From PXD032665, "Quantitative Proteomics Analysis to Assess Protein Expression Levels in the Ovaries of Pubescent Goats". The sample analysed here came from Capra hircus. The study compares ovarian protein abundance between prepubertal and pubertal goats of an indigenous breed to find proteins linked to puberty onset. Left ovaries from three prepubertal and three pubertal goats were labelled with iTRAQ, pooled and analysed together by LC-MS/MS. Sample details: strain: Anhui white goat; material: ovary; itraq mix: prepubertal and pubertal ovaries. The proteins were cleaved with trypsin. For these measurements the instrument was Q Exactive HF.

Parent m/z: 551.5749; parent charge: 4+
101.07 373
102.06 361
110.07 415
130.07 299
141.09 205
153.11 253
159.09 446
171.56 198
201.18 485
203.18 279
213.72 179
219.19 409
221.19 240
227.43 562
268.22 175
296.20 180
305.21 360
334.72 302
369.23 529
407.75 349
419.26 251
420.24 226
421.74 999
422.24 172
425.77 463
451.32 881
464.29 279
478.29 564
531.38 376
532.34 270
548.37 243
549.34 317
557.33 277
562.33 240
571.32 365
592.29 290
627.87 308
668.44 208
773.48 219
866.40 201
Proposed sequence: [+304.2054]-ILHC[+71.0371]LWLAGEIQK[+304.2054]
Estimated probability: 90%
Alternatives: nothing close
PTMs: an iTRAQ 8-plex tag on the N-terminus, propionamide on C4 and an iTRAQ 8-plex tag on K13; Molecular formula: C88[13C]14H167N25[15N]2O24S; Calculated monoisotopic mass: 2202.2808 Da; Mass error: -4.7 ppm; Backbone bonds with an ion: 7 of 12; Residues whose order the peaks leave open: I1-L2, A8-Q12
Peak identities:
- 101.07: imm(Q)
- 102.06: imm(E)
- 110.07: imm(H)
- 159.09: imm(W)
- 334.72: b3^2+
- 421.74: b4^2+
- 451.32: y1
- 478.29: b5^2+
- 531.38: b2
- 571.32: b6^2+
- 627.87: b7^2+
- 668.44: b3